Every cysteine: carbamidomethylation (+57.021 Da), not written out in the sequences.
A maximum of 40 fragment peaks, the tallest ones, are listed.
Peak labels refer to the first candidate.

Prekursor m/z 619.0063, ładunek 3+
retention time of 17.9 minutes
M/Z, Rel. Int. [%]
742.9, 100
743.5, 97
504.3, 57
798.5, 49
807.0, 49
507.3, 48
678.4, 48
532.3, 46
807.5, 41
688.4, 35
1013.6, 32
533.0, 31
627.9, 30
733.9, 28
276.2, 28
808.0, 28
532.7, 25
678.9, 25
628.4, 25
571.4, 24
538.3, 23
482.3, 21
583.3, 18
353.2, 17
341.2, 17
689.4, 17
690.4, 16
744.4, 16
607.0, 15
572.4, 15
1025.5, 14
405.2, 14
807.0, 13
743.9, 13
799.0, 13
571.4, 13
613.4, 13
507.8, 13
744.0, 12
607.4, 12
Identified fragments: 742.9 (y13++), 504.3 (y4+), 807.0 (y14++), 507.3 (y9++), 678.4 (y12++), 688.4 (y6+), 1013.6 (y9+), 627.9 (y11++), 733.9 (y13-H2O++), 276.2 (y2+), 571.4 (y10++), 482.3 (b4-H2O+), 583.3 (b5-H2O+), 353.2 (b3-H2O+), 689.4 (y6+ 13C), 405.2 (y3+), 613.4 (parent-H2O+++)
Assignment: ELQETLKPDLALVEEK (99%)
PTMs: none
Theoretical neutral mass: 1853.9986 Da
Mass error: -0.8 ppm
Intensity explained: 50%
Bonds covered: 10 of 15
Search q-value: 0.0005
Species: Saccharomyces cerevisiae
Peptide ends: one end was not made by the enzyme
Stretches of unproven order: E1-L2, P8-L10, A11-L12, E15-K16

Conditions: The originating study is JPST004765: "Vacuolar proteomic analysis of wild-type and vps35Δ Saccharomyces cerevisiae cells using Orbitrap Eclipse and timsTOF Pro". This sample is of Saccharomyces cerevisiae origin. Sample conditions: strain: BY4741; material: isolated vacuoles; genotype: vps35 deletion; time: stationary phase. The digest was prepared with trypsin. Low-resolution MS/MS; allow 0.5 m/z on fragment masses.